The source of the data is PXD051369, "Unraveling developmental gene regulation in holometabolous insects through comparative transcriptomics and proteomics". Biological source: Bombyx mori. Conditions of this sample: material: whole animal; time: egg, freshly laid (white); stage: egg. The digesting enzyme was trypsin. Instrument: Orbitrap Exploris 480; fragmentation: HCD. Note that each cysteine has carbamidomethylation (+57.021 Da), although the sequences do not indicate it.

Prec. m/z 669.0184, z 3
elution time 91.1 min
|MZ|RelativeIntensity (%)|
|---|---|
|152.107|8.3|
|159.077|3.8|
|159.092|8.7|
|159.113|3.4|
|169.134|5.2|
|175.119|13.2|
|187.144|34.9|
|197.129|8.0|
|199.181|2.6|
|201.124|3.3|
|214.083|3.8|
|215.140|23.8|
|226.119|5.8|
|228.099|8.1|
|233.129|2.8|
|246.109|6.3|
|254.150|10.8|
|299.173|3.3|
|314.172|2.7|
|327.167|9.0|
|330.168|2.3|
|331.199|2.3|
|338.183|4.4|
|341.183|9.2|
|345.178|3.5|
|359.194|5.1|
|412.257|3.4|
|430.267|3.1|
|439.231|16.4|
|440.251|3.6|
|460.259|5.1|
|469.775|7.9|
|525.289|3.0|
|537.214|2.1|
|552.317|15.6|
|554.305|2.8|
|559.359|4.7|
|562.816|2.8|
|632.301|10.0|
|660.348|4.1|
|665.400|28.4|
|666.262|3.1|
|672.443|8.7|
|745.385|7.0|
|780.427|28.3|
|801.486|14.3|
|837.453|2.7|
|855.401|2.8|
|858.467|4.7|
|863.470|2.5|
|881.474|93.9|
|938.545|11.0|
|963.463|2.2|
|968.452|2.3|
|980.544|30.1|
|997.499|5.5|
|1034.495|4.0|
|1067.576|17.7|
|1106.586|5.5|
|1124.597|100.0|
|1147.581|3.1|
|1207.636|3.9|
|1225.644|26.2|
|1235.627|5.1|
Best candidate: KDTSAQFQGALLLGDVGER
P(correct): 0.99
Theoretical neutral mass: 2004.0276 Da; Precursor error: +2.9 ppm; Intensity explained: 23%; Bonds covered: 9 of 18; Stretches of unproven order: K1-D2, S4-G9, G14-D15, V16-E18
Assignments: y1 at 175.119; y4 at 460.259; y6 at 632.301; y7 at 745.385; y8 at 858.467; y17²⁺ at 881.474; b3 at 345.178; b9 at 963.463; b10 at 1034.495; b11 at 1147.581; b2-H2O at 226.119; b3-H2O at 327.167
Likely also present: LTGSVTDLITYR/2 at m/z 669.87, with b2 at 215.140; y2 at 338.183; b4 at 359.194; y3 at 439.231; y4 at 552.317; y5 at 665.400; y6 at 780.427; y8 at 980.544; y9 at 1067.576; y10 at 1124.597; y11 at 1225.644